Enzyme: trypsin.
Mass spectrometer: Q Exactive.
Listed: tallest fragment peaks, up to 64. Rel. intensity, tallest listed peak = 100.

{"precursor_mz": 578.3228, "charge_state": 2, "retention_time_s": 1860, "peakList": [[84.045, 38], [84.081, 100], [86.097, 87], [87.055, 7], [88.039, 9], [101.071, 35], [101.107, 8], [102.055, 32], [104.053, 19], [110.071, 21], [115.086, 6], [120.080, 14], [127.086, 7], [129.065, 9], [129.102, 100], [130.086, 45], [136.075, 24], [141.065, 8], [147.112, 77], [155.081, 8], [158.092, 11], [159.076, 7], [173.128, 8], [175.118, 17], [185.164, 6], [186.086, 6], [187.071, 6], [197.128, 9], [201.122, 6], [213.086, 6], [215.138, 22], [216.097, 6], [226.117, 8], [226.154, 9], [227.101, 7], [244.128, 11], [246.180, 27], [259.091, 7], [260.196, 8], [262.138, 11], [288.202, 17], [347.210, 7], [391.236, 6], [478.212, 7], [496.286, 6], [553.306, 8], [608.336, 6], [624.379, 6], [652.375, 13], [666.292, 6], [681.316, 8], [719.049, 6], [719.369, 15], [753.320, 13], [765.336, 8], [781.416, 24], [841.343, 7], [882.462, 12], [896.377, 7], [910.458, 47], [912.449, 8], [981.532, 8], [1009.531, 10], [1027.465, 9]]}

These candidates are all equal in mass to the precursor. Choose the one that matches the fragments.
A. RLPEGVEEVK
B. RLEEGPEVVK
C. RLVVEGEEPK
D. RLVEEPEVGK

RLPEGVEEVK, option A. Matched b and y ions: 8 for A, 4 for B, 2 for C and 2 for D.

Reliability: very strong
Ions assigned: 84.045 -> imm E-18; 84.081 -> imm K-17; 86.097 -> imm L/I; 101.107 -> imm K; 102.055 -> imm E; 129.102 -> y(1)-18; 130.086 -> y(1)-17; 147.112 -> y(1); 246.180 -> y(2); 496.286 -> b(4); 553.306 -> b(5); 624.379 -> a(6); 652.375 -> b(6); 781.416 -> b(7); 882.462 -> a(8); 910.458 -> b(8); 981.532 -> a(9); 1009.531 -> b(9)